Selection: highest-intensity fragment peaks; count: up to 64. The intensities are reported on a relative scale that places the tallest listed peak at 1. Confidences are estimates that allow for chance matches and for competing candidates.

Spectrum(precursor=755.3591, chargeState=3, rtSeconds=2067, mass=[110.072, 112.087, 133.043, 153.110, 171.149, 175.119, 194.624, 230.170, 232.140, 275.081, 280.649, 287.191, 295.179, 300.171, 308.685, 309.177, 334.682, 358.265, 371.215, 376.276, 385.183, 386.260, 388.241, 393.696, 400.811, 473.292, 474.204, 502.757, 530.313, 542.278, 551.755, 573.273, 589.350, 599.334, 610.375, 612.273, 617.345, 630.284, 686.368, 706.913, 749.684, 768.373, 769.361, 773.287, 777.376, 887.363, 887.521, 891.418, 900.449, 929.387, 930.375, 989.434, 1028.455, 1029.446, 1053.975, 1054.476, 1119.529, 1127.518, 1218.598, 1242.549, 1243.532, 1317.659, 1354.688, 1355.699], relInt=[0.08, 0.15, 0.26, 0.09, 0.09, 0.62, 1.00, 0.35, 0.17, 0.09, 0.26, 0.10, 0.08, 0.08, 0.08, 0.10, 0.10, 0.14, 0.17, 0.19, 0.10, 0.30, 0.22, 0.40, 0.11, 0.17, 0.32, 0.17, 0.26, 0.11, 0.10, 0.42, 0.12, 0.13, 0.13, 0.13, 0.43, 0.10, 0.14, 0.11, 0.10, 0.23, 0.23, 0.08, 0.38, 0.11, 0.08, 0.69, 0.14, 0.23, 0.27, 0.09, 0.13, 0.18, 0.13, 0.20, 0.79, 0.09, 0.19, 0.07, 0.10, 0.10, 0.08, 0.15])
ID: [TMT6plex]-GVSGSC[Carbamidomethyl]NIDVVC[Carbamidomethyl]PEGDGRR picked at isotope +1, possible, 40%; else other, possible, 60%
Neutral mass: 2263.055 Da (M+1 peak)
Explained peaks: y(3) 2+ (194.624), b(9) (1119.529), b(7) (891.418), y(1) (175.119), b(5) (617.345), y(7) 2+ (393.696), b(6) (777.376), intact tag (230.170), DVVC[Carbamidomethyl] internal (474.204), b(2) (386.260), b(4) (530.313), y(5) 2+ (280.649), imm. C(cam) (133.043), y(7)-H2O (768.373), y(8)-NH3 (929.387), y(7)-NH3 (769.361), y(3) (388.241), b(10) (1218.598), b(3) (473.292), y(3)-NH3 (371.215), imm. R-NH3 (112.087), a(2) (358.265), b(5)-H2O (599.334), y(9)-NH3 (1028.455), PEGDGR internal (612.273), a(5) (589.350), y(5)-H2O (542.278), y(7)-NH3 2+ (385.183), b(11) (1317.659), b(1) (287.191), C[Carbamidomethyl]N internal (275.081), y(10)-NH3 (1127.518), y(11)-NH3 (1242.549)

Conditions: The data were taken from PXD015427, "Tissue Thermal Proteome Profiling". The sample was sourced from Rattus norvegicus. enzyme=trypsin. Tandem mass spectra were obtained on Q Exactive by means of HCD fragmentation.